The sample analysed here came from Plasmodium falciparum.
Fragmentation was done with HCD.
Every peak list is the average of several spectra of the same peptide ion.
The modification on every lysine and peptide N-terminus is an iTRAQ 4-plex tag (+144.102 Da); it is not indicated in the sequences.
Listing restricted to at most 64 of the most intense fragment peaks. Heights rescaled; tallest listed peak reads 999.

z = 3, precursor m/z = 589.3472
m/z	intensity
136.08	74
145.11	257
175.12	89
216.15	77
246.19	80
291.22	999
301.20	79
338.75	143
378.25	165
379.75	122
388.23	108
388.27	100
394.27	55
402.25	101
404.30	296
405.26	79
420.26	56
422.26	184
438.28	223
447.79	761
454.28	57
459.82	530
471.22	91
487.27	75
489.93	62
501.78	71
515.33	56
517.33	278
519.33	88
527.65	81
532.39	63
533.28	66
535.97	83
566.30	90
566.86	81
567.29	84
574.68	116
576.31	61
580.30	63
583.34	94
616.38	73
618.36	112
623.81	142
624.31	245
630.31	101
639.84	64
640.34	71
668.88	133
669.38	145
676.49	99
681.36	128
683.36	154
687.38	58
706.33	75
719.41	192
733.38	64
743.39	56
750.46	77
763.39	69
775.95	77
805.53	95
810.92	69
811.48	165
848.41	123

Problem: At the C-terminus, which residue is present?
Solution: K, that is, lysine.

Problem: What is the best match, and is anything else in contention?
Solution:
1) AITTSDDIEKLK 0.99

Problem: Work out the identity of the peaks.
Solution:
145.11 → cleaved tag
216.15 → b1+
291.22 → y1+
338.75 → y3++
394.27 → y4-H2O++
404.30 → y2+
459.82 → y5++
515.33 → internal IEK
517.33 → y6++
583.34 → precursor-H2O+++
618.36 → b5+
668.88 → y9++
669.38 → y9++ iso1
676.49 → y3+
719.41 → y10++
733.38 → b6+
775.95 → y11++
805.53 → y4+
848.41 → b7+

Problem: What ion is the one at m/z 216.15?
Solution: The ion b1+ gives the peak at m/z 216.15; it corresponds to the first residue (A), charge 1+.

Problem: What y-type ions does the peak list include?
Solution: y1, y2, y3, y4, y5, y6, y9, y10 and y11.